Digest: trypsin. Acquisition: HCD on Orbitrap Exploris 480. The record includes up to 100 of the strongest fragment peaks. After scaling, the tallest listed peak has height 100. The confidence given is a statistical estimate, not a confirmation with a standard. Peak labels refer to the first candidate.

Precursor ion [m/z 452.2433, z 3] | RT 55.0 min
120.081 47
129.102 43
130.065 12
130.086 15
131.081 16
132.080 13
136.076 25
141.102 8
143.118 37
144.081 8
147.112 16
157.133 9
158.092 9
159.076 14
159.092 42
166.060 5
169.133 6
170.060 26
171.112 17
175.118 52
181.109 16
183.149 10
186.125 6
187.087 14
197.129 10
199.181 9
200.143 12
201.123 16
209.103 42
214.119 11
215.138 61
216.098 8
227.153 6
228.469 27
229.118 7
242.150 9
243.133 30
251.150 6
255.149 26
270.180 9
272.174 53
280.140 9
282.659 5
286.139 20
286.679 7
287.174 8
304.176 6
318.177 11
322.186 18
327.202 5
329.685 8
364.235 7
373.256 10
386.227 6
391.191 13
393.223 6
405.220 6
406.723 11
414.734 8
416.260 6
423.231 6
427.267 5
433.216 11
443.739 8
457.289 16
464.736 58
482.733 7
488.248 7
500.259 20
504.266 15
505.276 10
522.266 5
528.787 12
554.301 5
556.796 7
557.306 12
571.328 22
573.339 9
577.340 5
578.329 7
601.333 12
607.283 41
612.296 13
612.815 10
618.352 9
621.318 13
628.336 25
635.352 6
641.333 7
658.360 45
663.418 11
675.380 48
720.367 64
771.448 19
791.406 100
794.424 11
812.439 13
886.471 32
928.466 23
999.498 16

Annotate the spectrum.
{"y1": 175.12, "y3": 391.19, "y5": 607.28, "y6": 720.37, "y7": 791.41, "y8": 928.47, "y8++": 464.74, "y9": 999.50, "y9++": 500.26, "y10++": 556.80, "y11++": 621.32, "b2": 243.13, "b5++": 282.66, "b6": 635.35, "b6++": 318.18, "y1-NH3": 158.09, "a2": 215.14, "AHA internal": 280.14, "IAH internal": 322.19, "IAHA internal": 393.22}

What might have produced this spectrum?
IEIAHALCLSER (prob. 0.99)

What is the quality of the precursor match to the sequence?
The theoretical m/z is 452.2431, which gives an error of +0.4 ppm.